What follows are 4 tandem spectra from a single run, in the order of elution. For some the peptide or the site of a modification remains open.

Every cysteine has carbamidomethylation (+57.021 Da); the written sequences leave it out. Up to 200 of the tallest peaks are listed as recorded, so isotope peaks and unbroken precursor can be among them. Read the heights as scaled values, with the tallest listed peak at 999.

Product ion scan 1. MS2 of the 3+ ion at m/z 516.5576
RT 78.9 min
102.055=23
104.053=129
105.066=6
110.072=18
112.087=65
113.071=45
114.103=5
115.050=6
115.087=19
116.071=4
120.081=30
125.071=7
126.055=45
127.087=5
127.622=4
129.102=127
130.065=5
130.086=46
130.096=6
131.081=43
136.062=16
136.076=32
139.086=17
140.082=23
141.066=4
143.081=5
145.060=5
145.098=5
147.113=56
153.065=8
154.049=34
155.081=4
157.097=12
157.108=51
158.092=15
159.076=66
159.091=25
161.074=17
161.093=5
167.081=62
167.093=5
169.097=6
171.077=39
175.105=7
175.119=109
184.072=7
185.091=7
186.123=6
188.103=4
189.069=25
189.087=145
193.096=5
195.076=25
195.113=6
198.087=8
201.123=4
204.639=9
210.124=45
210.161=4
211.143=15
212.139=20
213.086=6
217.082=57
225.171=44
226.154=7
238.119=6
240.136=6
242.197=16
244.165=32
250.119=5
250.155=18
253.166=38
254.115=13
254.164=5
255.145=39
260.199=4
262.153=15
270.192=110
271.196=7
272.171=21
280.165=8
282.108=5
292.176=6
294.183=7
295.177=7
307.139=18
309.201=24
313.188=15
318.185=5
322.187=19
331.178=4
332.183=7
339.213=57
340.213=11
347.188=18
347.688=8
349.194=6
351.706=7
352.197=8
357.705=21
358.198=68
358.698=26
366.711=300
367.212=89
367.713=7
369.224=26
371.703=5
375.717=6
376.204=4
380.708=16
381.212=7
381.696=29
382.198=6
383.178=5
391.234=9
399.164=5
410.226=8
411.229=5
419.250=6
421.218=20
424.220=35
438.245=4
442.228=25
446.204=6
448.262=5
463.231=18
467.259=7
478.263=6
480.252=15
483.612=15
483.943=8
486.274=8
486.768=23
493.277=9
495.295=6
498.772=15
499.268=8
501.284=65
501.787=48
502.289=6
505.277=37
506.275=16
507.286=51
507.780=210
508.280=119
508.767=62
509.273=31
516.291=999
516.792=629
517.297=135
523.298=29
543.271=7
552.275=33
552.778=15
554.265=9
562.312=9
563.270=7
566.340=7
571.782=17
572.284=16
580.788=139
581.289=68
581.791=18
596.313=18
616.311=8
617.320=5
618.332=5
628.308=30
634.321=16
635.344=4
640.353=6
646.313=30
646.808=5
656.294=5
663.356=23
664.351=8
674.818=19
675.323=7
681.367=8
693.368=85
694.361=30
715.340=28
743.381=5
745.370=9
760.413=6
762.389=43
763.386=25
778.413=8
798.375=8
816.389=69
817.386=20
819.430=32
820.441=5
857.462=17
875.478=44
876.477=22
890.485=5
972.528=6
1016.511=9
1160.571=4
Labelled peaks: 102.055 is imm(E), 104.053 is imm(M), 120.081 is imm(F), 129.102 is y1-H2O, 130.086 is y1-NH3, 131.081 is a2, 141.066 is b2-H2O, 147.113 is y1, 159.076 is b2, 294.183 is y2, 391.234 is y3, 410.226 is y8 2+, 480.252 is y10-H3PO4 2+, 505.277 is y5, 506.275 is y5 13C, 552.275 is y12-H3PO4 2+, 552.778 is y12-H3PO4 2+ 13C, 580.788 is y13-H3PO4 2+, 581.289 is y13-H3PO4 2+ 13C, 581.791 is y13-H3PO4 2+ 13C2, 616.311 is y6-H2O, 634.321 is y6, 646.313 is y14-H3PO4 2+, 674.818 is y15-H3PO4 2+, 675.323 is y15-H3PO4 2+ 13C, 819.430 is y8, 1016.511 is y11-H3PO4, 1160.571 is y13-H3PO4
Peptide call: TGMGSGS[Phospho]AGKEGGPFK (very likely)
Calculated mass: 1546.6487 Da
Share of listed intensity explained: 15%
Backbone bonds with an ion: 7 of 15
Organism: Homo sapiens

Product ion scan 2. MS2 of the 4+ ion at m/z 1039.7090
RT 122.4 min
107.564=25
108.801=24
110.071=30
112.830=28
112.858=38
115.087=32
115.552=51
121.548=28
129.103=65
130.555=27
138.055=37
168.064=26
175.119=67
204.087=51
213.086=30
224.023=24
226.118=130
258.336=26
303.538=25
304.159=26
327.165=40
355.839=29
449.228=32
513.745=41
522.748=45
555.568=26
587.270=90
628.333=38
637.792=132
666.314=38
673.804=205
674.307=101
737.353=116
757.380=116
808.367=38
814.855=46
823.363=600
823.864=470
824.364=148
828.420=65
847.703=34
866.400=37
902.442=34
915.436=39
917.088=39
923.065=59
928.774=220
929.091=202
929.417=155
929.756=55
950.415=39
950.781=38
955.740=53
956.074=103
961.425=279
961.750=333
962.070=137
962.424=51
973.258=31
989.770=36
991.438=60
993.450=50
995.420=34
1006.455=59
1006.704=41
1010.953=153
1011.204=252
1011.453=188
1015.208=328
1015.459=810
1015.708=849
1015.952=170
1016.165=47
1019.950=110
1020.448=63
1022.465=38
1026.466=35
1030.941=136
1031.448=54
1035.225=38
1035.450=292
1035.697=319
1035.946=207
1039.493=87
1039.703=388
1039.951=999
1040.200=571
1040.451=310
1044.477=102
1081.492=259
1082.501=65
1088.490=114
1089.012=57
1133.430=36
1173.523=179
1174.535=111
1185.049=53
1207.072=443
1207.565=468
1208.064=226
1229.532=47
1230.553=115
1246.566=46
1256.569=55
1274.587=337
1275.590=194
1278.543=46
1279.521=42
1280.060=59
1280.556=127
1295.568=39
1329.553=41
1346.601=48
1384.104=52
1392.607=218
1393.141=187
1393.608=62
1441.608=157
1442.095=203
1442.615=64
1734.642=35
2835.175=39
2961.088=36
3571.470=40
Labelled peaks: 110.071 is imm(H), 175.119 is y1, 226.118 is y3 2+, 304.159 is y2, 327.165 is int. TPQ, 449.228 is b9-H2O 2+, 513.745 is b10-H2O 2+, 522.748 is b10 2+, 587.270 is b11 2+, 628.333 is b6, 637.792 is b12 2+, 666.314 is y5, 673.804 is y11 2+, 674.307 is y11 2+ 13C, 737.353 is y6, 757.380 is b7, 814.855 is y14-NH3 2+, 823.363 is y14 2+, 823.864 is y14 2+ 13C, 824.364 is y14 2+ 13C2, 828.420 is b8, 866.400 is y7, 915.436 is b9, 961.425 is y26 3+, 1015.208 is p-H3PO4 4+, 1015.459 is p-H3PO4 4+ 13C, 1015.708 is p-H3PO4 4+ 13C2, 1015.952 is p-H3PO4 4+ 13C3, 1019.950 is y18-H3PO4 2+, 1020.448 is y18-H3PO4 2+ 13C, 1026.466 is b10-H2O, 1035.225 is p-H2O 4+, 1035.450 is p-NH3 4+, 1035.697 is p-NH3 4+ 13C, 1035.946 is p-NH3 4+ 13C2, 1039.703 is p 4+, 1039.951 is p 4+ 13C, 1040.200 is p 4+ 13C2, 1040.451 is p 4+ 13C3, 1044.477 is b10, 1081.492 is y9, 1082.501 is y9 13C, 1088.490 is b21 2+, 1173.523 is b11, 1174.535 is b11 13C, 1207.072 is b24-H3PO4 2+, 1207.565 is b24-H3PO4 2+ 13C, 1208.064 is b24-H3PO4 2+ 13C2, 1229.532 is y23-H3PO4 2+, 1256.569 is b12-H2O, 1274.587 is b12, 1275.590 is b12 13C, 1278.543 is y23 2+, 1280.060 is y24-H3PO4 2+, 1280.556 is y24-H3PO4 2+ 13C, 1295.568 is b25-H2O 2+, 1329.553 is y11-NH3, 1346.601 is y11, 1384.104 is y25-H2O 2+, 1392.607 is y26-H3PO4 2+, 1441.608 is y26 2+
Peptide call: TDRVGVEASEETPQTSSSSARPGT[Phospho]PSDHQSQEASQFER (likely); alternatively TDRVGVEASEETPQTS[Phospho]SSSARPGTPSDHQSQEASQFER (long shot); alternatively TDRVGVEASEETPQTSS[Phospho]SSARPGTPSDHQSQEASQFER (long shot); alternatively TDRVGVEASEETPQTSSS[Phospho]SARPGTPSDHQSQEASQFER (long shot)
Localization is not certain.
Organism: Homo sapiens

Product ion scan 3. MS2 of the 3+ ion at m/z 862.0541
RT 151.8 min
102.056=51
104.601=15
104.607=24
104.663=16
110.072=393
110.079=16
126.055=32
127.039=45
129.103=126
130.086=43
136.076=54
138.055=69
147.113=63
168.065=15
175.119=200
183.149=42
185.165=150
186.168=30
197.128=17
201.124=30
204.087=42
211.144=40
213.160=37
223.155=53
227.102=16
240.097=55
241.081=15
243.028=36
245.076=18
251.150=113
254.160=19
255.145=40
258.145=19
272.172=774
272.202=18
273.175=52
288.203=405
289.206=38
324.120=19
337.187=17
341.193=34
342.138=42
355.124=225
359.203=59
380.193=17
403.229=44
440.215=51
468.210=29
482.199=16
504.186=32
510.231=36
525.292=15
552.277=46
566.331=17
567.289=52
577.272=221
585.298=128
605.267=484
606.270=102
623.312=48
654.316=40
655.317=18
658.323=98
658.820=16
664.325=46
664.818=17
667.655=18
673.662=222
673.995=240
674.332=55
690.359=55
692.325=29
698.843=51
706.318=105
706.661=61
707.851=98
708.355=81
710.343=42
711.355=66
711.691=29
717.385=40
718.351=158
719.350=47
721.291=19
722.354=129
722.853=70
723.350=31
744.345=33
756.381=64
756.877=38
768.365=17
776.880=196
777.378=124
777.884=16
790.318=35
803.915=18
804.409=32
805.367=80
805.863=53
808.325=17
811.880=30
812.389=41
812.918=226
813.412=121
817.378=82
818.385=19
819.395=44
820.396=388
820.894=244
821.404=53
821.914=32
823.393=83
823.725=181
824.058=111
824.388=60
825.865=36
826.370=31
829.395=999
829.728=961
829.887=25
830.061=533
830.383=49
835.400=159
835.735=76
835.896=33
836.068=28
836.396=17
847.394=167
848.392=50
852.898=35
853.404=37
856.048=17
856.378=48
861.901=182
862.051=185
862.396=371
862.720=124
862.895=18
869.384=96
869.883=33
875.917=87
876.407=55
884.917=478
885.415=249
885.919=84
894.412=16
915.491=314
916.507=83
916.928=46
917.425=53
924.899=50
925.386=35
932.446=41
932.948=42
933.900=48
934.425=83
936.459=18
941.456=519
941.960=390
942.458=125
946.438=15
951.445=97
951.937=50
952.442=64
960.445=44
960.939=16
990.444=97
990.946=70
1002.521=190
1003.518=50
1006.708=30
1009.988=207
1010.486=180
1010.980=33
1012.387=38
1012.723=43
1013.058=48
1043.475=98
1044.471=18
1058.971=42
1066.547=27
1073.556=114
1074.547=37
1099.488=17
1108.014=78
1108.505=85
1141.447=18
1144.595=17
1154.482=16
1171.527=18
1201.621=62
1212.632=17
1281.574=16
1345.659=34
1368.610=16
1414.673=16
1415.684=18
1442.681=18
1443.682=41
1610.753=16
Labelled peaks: 102.056 is imm(E), 110.072 is imm(H), 136.076 is imm(Y), 175.119 is y1, 223.155 is int. LH-CO, 227.102 is int. PE, 240.097 is b2, 251.150 is int. LH, 254.160 is y2-H2O, 255.145 is y2-NH3, 272.172 is y2, 273.175 is y2 13C, 341.193 is y3-H2O, 355.124 is b3, 359.203 is y3, 380.193 is int. HLE, 440.215 is a4, 468.210 is b4, 567.289 is y5-H2O, 577.272 is a5, 585.298 is y5, 605.267 is b5, 606.270 is b5 13C, 654.316 is y6-H3PO4, 655.317 is y6-H3PO4 13C, 658.323 is b11 2+, 658.820 is b11 2+ 13C, 664.325 is y11-H3PO4 2+, 690.359 is a6, 718.351 is b6, 719.350 is b6 13C, 722.354 is b12 2+, 722.853 is b12 2+ 13C, 723.350 is b12 2+ 13C2, 776.880 is y13-H3PO4 2+, 777.378 is y13-H3PO4 2+ 13C, 777.884 is y13-H3PO4 2+ 13C2, 817.378 is y7-H3PO4, 818.385 is y7-H3PO4 13C, 819.395 is a7, 820.396 is y14-H3PO4 2+, 820.894 is y14-H3PO4 2+ 13C, 825.865 is y13 2+, 826.370 is y13 2+ 13C, 829.395 is p-H3PO4 3+, 829.728 is p-H3PO4 3+ 13C, 830.061 is p-H3PO4 3+ 13C2, 835.400 is b14 2+, 835.896 is b14 2+ 13C, 836.396 is b14 2+ 13C2, 847.394 is b7, 848.392 is b7 13C, 856.048 is p-H2O 3+, 856.378 is p-NH3 3+, 862.051 is p 3+, 869.384 is y14 2+, 869.883 is y14 2+ 13C, 884.917 is y15-H3PO4 2+, 885.415 is y15-H3PO4 2+ 13C, 885.919 is y15-H3PO4 2+ 13C2, 916.928 is b15 2+, 917.425 is b15 2+ 13C, 924.899 is y15-H2O 2+, 925.386 is y15-NH3 2+, 933.900 is y15 2+, 934.425 is b8, 941.456 is y16-H3PO4 2+, 941.960 is y16-H3PO4 2+ 13C, 942.458 is y16-H3PO4 2+ 13C2, 951.445 is b16-H3PO4 2+, 990.444 is y16 2+, 990.946 is y16 2+ 13C, 1009.988 is y17-H3PO4 2+, 1010.486 is y17-H3PO4 2+ 13C, 1010.980 is y17-H3PO4 2+ 13C2, 1043.475 is y9-H3PO4, 1044.471 is y9-H3PO4 13C, 1058.971 is y17 2+, 1108.014 is b19-H3PO4 2+, 1141.447 is y9, 1171.527 is y10-H3PO4, 1443.682 is b12
Peptide call: [Gln->pyro-Glu]-QQDLHLESPQRQPEYS[Phospho]PESPR (near certain)
Calculated mass: 2583.1391 Da
Share of listed intensity explained: 62%
Backbone bonds with an ion: 15 of 20
Organism: Homo sapiens

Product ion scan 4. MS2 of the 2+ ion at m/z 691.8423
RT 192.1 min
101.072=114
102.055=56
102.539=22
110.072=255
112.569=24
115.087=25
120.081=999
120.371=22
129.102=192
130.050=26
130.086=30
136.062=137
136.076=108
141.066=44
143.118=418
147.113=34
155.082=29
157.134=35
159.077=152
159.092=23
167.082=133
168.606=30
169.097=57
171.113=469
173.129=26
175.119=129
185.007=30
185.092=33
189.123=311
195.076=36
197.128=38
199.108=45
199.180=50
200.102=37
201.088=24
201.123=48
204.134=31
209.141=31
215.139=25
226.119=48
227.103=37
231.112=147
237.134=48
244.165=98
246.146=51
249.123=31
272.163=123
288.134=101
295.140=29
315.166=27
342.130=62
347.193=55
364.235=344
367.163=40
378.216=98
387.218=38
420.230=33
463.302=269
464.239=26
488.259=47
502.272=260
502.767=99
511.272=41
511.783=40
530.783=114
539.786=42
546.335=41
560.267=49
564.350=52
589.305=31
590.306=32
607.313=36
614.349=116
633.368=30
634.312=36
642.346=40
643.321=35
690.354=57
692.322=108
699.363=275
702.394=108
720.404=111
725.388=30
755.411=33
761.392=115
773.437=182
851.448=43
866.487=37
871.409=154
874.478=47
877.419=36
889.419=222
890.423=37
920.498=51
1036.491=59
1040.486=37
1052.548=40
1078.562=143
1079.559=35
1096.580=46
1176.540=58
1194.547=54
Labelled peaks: 110.072 is imm(H), 120.081 is imm(F), 171.113 is y2-H2O, 189.123 is y2, 199.180 is a2, 246.146 is y3, 347.193 is y4, 364.235 is b3, 463.302 is b4, 546.335 is b5-H2O, 560.267 is b10-H2O 2+, 564.350 is b5, 633.368 is b6-H3PO4, 634.312 is y7-H2O, 720.404 is b7-H3PO4, 871.409 is b8-H2O, 889.419 is b8, 890.423 is b8 13C, 1036.491 is b9, 1096.580 is b11-H3PO4, 1176.540 is b11-H2O, 1194.547 is b11
Peptide call: LIHVTS[Phospho]SAFTGLG (likely); alternatively LIHVTSS[Phospho]AFTGLG (long shot)
Localization is not certain.
Organism: Homo sapiens

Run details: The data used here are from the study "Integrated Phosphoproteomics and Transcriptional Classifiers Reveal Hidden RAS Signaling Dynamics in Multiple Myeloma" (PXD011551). In terms of species, the sample is from Homo sapiens. Conditions of this sample: health: multiple myeloma; strain: AMO-1; extract: phosphopeptide enrichment (Fe3+-IMAC). The proteins had been digested by trypsin. Fragmentation by HCD; spectra measured on Q Exactive Plus.